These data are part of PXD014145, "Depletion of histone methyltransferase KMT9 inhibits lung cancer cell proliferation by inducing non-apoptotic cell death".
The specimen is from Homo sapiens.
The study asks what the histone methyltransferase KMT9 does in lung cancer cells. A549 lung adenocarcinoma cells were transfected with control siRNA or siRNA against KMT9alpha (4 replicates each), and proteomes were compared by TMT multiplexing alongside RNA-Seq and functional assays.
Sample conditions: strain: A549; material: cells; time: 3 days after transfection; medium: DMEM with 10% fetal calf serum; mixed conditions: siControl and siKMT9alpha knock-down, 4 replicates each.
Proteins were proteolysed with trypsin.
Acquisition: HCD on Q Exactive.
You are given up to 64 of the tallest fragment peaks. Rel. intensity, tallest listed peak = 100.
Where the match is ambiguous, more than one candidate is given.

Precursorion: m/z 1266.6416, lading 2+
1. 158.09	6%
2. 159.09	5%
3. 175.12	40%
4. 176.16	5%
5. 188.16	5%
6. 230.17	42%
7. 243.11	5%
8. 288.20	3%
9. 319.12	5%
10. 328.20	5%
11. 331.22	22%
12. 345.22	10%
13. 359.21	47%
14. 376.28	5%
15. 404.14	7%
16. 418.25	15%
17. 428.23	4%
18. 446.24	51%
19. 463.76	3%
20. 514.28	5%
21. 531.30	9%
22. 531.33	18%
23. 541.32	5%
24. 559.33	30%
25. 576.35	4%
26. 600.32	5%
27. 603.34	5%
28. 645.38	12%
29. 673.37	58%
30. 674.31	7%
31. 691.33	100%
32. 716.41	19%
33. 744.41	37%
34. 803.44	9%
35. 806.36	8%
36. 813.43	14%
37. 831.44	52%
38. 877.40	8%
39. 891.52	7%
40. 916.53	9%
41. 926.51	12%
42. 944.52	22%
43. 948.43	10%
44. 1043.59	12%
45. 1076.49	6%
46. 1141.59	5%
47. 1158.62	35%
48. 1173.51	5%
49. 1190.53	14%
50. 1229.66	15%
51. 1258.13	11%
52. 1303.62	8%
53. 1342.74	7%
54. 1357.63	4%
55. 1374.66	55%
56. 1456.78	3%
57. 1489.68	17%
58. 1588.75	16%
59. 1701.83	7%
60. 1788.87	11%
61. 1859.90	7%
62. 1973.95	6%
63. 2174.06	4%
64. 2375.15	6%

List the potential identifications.
(+229.16)-ESLNASIVDAINQAADC(+57.02)WGIR
Assignment confidence: firm

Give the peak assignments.
y(1)-17 at 158.09, imm(W) at 159.09, y(1) at 175.12, cleaved tag at 230.17, internal NQ at 243.11, y(2) at 288.20, y(3)-17 at 328.20, a(1) at 331.22, y(3) at 345.22, b(1) at 359.21, internal C(+57.02)WG at 404.14, a(2) at 418.25, b(2)-18 at 428.23, b(2) at 446.24, y(4)-17 at 514.28, y(4) at 531.30, a(3) at 531.33, b(3)-18 at 541.32, b(3) at 559.33, a(4) at 645.38, b(4) at 673.37, y(5)-17 at 674.31, y(5) at 691.33, a(5) at 716.41, b(5) at 744.41, a(6) at 803.44, y(6) at 806.36, b(6)-18 at 813.43, b(6) at 831.44, y(7) at 877.40, a(7) at 916.53, b(7)-18 at 926.51, b(7) at 944.52, y(8) at 948.43, b(8) at 1043.59, y(9) at 1076.49, b(9)-17 at 1141.59, b(9) at 1158.62, y(10)-17 at 1173.51, y(10) at 1190.53, b(10) at 1229.66, precursor-17^2+ at 1258.13, y(11) at 1303.62, b(11) at 1342.74, y(12)-17 at 1357.63, y(12) at 1374.66, b(12) at 1456.78, y(13) at 1489.68, y(14) at 1588.75, y(15) at 1701.83, y(16) at 1788.87, y(17) at 1859.90, y(18) at 1973.95, y(20) at 2174.06

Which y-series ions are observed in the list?
y1, y2, y3, y4, y5, y6, y7, y8, y9, y10, y11, y12, y13, y14, y15, y16, y17, y18 and y20.

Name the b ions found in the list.
b1, b2, b3, b4, b5, b6, b7, b8, b9, b10, b11 and b12.

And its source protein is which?
Stomatin-like protein 2, mitochondrial (STOML2, Q9UJZ1), residues 151 to 171.